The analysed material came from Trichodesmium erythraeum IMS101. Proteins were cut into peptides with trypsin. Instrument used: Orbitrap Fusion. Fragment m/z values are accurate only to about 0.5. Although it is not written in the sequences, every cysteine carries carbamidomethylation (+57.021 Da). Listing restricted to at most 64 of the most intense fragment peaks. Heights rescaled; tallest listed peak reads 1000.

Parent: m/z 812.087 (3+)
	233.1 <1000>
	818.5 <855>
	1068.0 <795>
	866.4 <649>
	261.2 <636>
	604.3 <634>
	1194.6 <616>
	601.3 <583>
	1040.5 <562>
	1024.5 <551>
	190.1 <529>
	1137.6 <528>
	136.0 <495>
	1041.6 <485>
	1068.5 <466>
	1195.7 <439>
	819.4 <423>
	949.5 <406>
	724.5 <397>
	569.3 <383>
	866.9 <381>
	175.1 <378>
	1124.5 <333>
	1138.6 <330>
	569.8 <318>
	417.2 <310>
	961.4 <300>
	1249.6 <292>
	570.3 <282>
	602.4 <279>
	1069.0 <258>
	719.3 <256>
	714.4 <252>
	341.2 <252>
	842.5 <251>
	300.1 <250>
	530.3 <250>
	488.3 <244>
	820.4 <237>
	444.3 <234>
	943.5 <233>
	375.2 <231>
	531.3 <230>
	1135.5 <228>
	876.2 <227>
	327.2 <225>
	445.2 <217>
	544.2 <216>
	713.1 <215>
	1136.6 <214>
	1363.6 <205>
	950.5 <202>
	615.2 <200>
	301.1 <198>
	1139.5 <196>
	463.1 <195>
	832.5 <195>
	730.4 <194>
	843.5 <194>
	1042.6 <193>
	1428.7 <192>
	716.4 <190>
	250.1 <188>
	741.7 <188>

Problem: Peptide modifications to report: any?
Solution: The answer is no.

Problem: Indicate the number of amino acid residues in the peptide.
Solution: Its length is 21 residues.

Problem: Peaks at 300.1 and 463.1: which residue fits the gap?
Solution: The residue mass of tyrosine (Y) is 163.1, which matches the gap of 163.0.

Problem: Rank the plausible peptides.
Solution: EGIYIQMNYQGPPTQIAILER
Assignment confidence: 0.99

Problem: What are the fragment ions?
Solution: 136.0 is Imm-Y, 175.1 is y1+, 300.1 is b3+, 417.2 is y3+, 463.1 is b4+, 530.3 is y4+, 569.3 is y10++, 601.3 is y5+, 602.4 is y5+ isotope, 714.4 is y6+, 842.5 is y7+, 866.4 is y15++, 943.5 is y8+, 949.5 is b8+, 950.5 is b8+ isotope, 1040.5 is y9+, 1068.0 is y18++, 1124.5 is y19++, 1137.6 is y10+, 1138.6 is y10+ isotope, 1194.6 is y11+, 1195.7 is y11+ isotope